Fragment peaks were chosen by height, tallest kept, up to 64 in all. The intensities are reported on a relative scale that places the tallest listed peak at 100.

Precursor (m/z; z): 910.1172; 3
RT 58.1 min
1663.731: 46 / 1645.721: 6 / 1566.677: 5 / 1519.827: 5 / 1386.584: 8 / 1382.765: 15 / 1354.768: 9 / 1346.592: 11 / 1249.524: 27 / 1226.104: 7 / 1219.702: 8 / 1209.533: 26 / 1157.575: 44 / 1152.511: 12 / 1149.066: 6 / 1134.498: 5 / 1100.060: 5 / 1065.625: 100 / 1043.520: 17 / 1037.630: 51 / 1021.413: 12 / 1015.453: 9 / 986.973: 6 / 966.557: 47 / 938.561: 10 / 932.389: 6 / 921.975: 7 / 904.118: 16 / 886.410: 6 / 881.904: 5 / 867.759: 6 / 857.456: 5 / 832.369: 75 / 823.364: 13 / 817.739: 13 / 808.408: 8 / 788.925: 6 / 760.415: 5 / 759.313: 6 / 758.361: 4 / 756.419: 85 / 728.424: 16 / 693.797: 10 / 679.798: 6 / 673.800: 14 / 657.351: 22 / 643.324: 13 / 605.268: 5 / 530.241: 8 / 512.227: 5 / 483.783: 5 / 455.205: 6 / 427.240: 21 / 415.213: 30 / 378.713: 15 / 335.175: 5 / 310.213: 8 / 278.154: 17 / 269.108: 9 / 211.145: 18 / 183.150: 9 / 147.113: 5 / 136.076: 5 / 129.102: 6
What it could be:
* RIMGAAGVPLVPGYHGHEQDIDHMK (99%)
Modifications: none
Formula: C119H186N36O34S2
Calculated monoisotopic mass: 2727.3374 Da
Bonds covered: 17 of 24
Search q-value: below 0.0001
Observed mass: 2727.330 Da
Fragment annotation: [(1065.625, "b11"), (756.419, "b8"), (832.369, "y14^2"), (1037.630, "a11"), (966.557, "b10"), (1663.731, "y14"), (1157.575, "b22^2"), (415.213, "y3"), (1209.533, "y10"), (657.351, "b7"), (427.240, "b9^2"), (211.145, "internal PL"), (1043.520, "b20^2"), (278.154, "y2"), (904.118, "p-H2O^3"), (728.424, "a8"), (1382.765, "b14"), (378.713, "b8^2"), (673.800, "y11^2"), (643.324, "y5"), (823.364, "y14-H2O^2"), (1152.511, "y9"), (1346.592, "y11"), (938.561, "a10"), (1354.768, "a14"), (269.108, "internal HM"), (1015.453, "y8"), (183.150, "internal PL-CO"), (530.241, "y4"), (310.213, "internal VPL"), (1219.702, "b13"), (921.975, "b18^2"), (1226.104, "b23^2"), (986.973, "y17^2"), (788.925, "b16^2"), (1645.721, "y14-H2O"), (1149.066, "b22-NH3^2"), (455.205, "internal PGYH"), (129.102, "y1-H2O"), (886.410, "y7"), (1100.060, "b21^2"), (760.415, "b15^2"), (1566.677, "y13"), (512.227, "y4-H2O"), (881.904, "y15^2"), (136.076, "Y immonium"), (1134.498, "y9-H2O"), (857.456, "b17^2"), (1519.827, "b15"), (147.113, "y1"), (605.268, "y10^2"), (483.783, "b10^2")]

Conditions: The sample originates from Arabidopsis thaliana. Conditions of this sample: strain: Col-0; material: seedlings, 7-day-old; extract: streptavidin pull-down of biotinylated proteins, on-bead trypsin digest. Proteins were proteolysed with trypsin. Acquisition details: instrument Orbitrap Exploris 480, fragmentation HCD.